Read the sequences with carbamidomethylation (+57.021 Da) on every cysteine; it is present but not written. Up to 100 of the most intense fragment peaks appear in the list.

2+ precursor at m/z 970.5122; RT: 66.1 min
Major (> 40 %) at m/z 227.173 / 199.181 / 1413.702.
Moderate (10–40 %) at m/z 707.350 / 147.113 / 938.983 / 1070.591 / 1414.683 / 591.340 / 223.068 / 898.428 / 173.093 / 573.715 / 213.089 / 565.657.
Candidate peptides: {"ILVSNPDMHQTLTETLK": 0.90}
Modified residues: none
Molecular formula: C84H142N22O28S
Monoisotopic mass: 1939.0085 Da
Intensity explained: 72%
From protein: DhaL domain-containing protein (SPD_0403, A0A0H2ZQS9)
Position in protein: 483-499
Observed mass: 1939.010 Da
Order taken from the database: V3-N5, P6-M8, H9-L12, T13-L16
Assignments: [(147.113, "y1 +K"), (591.340, "y5"), (1070.591, "y9"), (1413.702, "y12 +PDM"), (707.350, "y12(2+)"), (227.173, "b2 +IL"), (199.181, "a2"), (213.089, "int PD")]

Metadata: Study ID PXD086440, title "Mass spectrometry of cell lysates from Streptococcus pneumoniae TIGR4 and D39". Organisms in this study: Streptococcus pneumoniae TIGR4 and Streptococcus pneumoniae D39. The sample: strain: TIGR4; genotype: wild type; material: cell lysate; extract: size-exclusion fractions 4-5, >10 kDa, SDS-PAGE band. Enzyme used for proteolysis: trypsin. Recorded on Q Exactive HF.